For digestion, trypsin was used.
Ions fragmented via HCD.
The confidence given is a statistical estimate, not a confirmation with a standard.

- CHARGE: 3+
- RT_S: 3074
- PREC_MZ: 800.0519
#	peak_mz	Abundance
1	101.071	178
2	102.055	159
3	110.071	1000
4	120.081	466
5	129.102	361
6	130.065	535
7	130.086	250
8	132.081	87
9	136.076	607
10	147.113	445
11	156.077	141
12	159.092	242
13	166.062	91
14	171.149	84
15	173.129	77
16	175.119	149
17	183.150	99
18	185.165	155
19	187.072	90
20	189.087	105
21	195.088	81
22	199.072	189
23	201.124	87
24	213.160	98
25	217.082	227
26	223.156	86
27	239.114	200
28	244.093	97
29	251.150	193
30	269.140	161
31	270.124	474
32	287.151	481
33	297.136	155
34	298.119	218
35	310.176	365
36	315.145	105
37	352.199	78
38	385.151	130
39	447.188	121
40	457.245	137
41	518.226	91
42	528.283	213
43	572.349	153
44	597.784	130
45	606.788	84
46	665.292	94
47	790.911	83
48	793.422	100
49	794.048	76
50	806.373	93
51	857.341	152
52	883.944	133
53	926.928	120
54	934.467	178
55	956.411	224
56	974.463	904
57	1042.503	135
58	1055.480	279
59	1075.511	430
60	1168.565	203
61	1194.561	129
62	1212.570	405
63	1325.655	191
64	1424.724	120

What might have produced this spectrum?
QWSETGEGVVIHTPAYDAFYK
Estimated confidence: near certain, 99%

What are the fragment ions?
m/z 147.11: y1
m/z 310.18: y2
m/z 457.25: y3
m/z 528.28: y4
m/z 806.37: y6
m/z 974.46: y8
m/z 1075.51: y9
m/z 1212.57: y10
m/z 606.79: y10 2+
m/z 1325.66: y11
m/z 1424.72: y12
m/z 790.91: y14 2+
m/z 883.94: y16 2+
m/z 934.47: y17 2+
m/z 1042.50: y19 2+
m/z 315.15: b2
m/z 129.10: y1-H2O
m/z 130.09: y1-NH3
m/z 1194.56: y10-H2O
m/z 597.78: y10-H2O 2+
m/z 297.14: b2-H2O
m/z 298.12: b2-NH3
m/z 385.15: b3-NH3
m/z 857.34: b8-H2O
m/z 956.41: b9-H2O
m/z 1055.48: b10-H2O
m/z 1168.57: b11-H2O
m/z 926.93: b17-H2O 2+
m/z 101.07: a1
m/z 287.15: a2
m/z 794.05: p-H2O 3+
m/z 185.17: VI-CO internal
m/z 187.07: GE internal
m/z 189.09: SE-CO internal
m/z 199.07: SE-H2O internal
m/z 213.16: VI internal
m/z 217.08: SE internal
m/z 223.16: IH-CO internal
m/z 239.11: HT internal
m/z 244.09: GEG internal
m/z 251.15: IH internal
m/z 352.20: IHT internal
m/z 447.19: PAYD internal
m/z 518.23: PAYDA internal
m/z 665.29: PAYDAF internal
m/z 102.06: imm(E)
m/z 110.07: imm(H)
m/z 120.08: imm(F)
m/z 136.08: imm(Y)
m/z 159.09: imm(W)

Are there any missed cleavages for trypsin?
Count: 0.

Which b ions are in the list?
b2.